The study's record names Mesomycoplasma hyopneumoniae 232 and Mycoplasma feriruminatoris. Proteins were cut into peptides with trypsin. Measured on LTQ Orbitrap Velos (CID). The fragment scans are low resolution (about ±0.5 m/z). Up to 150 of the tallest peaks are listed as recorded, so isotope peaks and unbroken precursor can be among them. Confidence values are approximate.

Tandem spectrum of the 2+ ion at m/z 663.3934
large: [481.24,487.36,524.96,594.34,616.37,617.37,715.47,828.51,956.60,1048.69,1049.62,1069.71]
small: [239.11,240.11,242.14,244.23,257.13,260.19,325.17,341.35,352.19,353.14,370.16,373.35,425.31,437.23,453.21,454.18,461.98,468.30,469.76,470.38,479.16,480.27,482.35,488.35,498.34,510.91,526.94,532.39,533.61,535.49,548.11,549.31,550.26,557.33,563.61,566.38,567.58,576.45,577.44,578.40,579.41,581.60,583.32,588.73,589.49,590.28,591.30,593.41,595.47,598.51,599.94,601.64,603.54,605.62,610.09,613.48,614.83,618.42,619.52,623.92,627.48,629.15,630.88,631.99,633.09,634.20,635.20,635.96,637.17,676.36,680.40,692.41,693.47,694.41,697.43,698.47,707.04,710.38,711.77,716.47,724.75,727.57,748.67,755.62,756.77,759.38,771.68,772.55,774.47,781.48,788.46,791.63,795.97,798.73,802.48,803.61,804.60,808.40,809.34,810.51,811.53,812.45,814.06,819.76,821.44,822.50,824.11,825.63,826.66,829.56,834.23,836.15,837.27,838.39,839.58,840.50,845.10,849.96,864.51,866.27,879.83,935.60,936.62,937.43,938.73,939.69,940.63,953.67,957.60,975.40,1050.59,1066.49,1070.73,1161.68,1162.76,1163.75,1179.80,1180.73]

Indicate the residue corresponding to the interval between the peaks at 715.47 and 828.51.
Spacing 113.04 -> leucine or isoleucine (L/I), residue mass 113.08.

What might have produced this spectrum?
QQIQLVENLIK
How sure: secure, 99%

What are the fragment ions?
b2-H2O 239.11 | y2-H2O 242.14 | b2 257.13 | y2 260.19 | b3-H2O 352.19 | b3-NH3 353.14 | b3 370.16 | y3 373.35 | b4-H2O 480.27 | b4-NH3 481.24 | b4-NH3 iso1 482.35 | y4 487.36 | y4 iso1 488.35 | b4 498.34 | y9²⁺ 535.49 | b5-H2O 593.41 | b5-NH3 594.34 | b5-NH3 iso1 595.47 | y5 616.37 | y5 iso1 617.37 | b6-H2O 692.41 | b6-NH3 693.47 | b6-NH3 iso1 694.41 | y6-H2O 697.43 | b6 710.38 | y6 715.47 | y6 iso1 716.47 | y7-H2O 810.51 | b7-H2O 821.44 | y7 828.51 | y7 iso1 829.56 | b7 839.58 | b8-H2O 935.60 | b8-H2O iso1 936.62 | y8 956.60 | y8 iso1 957.60 | b9-H2O 1048.69 | y9 1069.71 | y9 iso1 1070.73 | b10-H2O 1161.68 | b10-H2O iso1 1162.76

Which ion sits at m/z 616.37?
m/z 616.37 represents y5, namely the last 5 residues (ENLIK), charge 1+.

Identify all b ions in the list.
b2, b3, b4, b6 and b7.

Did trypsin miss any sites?
Count: 0.

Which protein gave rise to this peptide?
Uncharacterized protein (mhp528, Q600C8, Mesomycoplasma hyopneumoniae), residues 47 to 57.